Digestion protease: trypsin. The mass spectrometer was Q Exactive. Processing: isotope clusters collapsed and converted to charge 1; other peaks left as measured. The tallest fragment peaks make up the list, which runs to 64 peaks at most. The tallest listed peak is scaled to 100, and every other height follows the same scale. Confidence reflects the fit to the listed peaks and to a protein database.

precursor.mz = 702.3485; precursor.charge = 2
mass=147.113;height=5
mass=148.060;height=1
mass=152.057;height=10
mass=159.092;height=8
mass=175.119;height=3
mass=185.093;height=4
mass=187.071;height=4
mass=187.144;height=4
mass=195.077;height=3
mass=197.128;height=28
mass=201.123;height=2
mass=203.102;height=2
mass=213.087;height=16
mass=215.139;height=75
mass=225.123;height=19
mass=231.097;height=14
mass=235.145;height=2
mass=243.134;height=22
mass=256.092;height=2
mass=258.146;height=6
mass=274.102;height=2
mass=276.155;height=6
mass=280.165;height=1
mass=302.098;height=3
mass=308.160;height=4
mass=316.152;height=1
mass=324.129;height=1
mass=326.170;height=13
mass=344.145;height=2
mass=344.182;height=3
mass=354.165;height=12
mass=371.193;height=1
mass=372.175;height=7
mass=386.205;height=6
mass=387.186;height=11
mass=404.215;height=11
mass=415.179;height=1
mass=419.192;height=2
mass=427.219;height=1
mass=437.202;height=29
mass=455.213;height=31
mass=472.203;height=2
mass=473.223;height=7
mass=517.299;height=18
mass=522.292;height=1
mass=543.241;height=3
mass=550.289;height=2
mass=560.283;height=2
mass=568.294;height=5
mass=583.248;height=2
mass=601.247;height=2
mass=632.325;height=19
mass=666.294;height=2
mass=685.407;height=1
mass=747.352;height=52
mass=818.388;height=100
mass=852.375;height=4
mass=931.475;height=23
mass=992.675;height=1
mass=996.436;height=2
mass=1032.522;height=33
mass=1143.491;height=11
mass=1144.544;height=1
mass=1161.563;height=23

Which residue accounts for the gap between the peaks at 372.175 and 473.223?
Taking the difference yields 101.048, in agreement with threonine (T), residue mass 101.048.

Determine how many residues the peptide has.
A total of 12 residues.

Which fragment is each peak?
818.39  y7
215.14  a2
747.35  y6
1032.52  y9
455.21  b4-H2O
1161.56  y10
931.48  y8
243.13  b2
225.12  b2-H2O
632.33  y5
517.30  y4
213.09  int ET-H2O
231.10  int ET
354.17  b3-H2O
387.19  y3-NH3
404.22  y3
372.18  b3
473.22  b4
386.21  y3-H2O
258.15  y2-H2O
276.16  y2
568.29  b5-H2O
147.11  y1
187.07  int AN(deam)
344.18  a3
302.10  int AN(deam)D
472.20  int N(deam)DIQ
203.10  int ET-CO
344.15  int N(deam)DI
1144.54  y10-NH3
371.19  int IQE
415.18  int LAN(deam)D

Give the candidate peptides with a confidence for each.
EIETLAN(deam)DIQEK [0.99]

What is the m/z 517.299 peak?
m/z 517.299 is labelled y4, which refers to the last 4 residues (IQEK), charge 1+.

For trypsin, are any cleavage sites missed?
None were missed.

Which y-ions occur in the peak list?
y1, y2, y3, y4, y5, y6, y7, y8, y9 and y10.